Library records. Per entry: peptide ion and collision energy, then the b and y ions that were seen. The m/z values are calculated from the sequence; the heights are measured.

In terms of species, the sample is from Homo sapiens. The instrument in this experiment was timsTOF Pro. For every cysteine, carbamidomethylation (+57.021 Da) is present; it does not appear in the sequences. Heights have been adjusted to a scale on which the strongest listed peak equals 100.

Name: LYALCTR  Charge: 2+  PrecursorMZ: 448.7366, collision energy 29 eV
348.192   34 (b3);
436.197   58 (y3);
549.281   81 (y4);
620.318   100 (y5);
621.307   35 (b5);
783.382   84 (y6)

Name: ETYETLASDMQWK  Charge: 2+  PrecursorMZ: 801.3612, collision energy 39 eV
394.161   80 (b3);
707.318   67 (y5);
794.350   100 (y6);
865.387   31 (y7);
978.471   64 (y8);
1079.519   68 (y9);
1208.562   67 (y10)

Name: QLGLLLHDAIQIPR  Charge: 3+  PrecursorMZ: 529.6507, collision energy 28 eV
272.172   92 (y2);
475.264   65 (y8++);
513.314   54 (y4);
531.806   69 (y9++);
588.348   83 (y10++);
626.398   31 (y5);
673.401   58 (y12++);
697.436   79 (y6);
812.462   42 (y7);
949.521   58 (y8);
1062.605   100 (y9)

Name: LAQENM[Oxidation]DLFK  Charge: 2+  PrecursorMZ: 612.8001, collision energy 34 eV
294.181   38 (y2);
522.292   100 (y4);
669.328   57 (y5);
783.371   46 (y6);
818.335   36 (b7);
912.413   73 (y7);
1040.472   15 (y8);
1111.509   59 (y9)

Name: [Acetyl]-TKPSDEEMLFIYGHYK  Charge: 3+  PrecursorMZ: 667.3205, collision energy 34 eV
272.160   56 (b2);
310.176   79 (y2);
480.703   24 (b8++);
504.257   95 (y4);
667.320   31 (y5);
667.321   89 (b11++);
700.315   41 (b6);
780.404   68 (y6);
816.374   100 (y13++);
829.357   47 (b7);
864.901   53 (y14++);
927.472   68 (y7);
960.398   74 (b8);
1040.556   63 (y8)

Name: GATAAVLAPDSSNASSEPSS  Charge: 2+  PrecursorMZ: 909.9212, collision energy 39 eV
290.135   48 (y3);
471.256   100 (b6);
655.377   34 (b8);
1041.521   42 (b12);
1164.465   72 (y12);
1529.708   22 (b17)

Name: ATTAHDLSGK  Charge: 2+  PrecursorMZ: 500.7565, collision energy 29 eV
404.250   78 (y4);
656.336   100 (y6);
727.373   82 (y7);
797.379   54 (b8);
828.421   45 (y8);
854.400   58 (b9)

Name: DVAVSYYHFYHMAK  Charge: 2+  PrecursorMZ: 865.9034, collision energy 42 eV
215.103   59 (b2);
286.140   100 (b3);
486.249   48 (y4);
649.313   28 (y5);
796.381   42 (y6);
933.440   5 (y7);
935.426   65 (b8);
1096.503   12 (y8);
1259.567   38 (y9);
1346.599   48 (y10);
1516.704   31 (y12)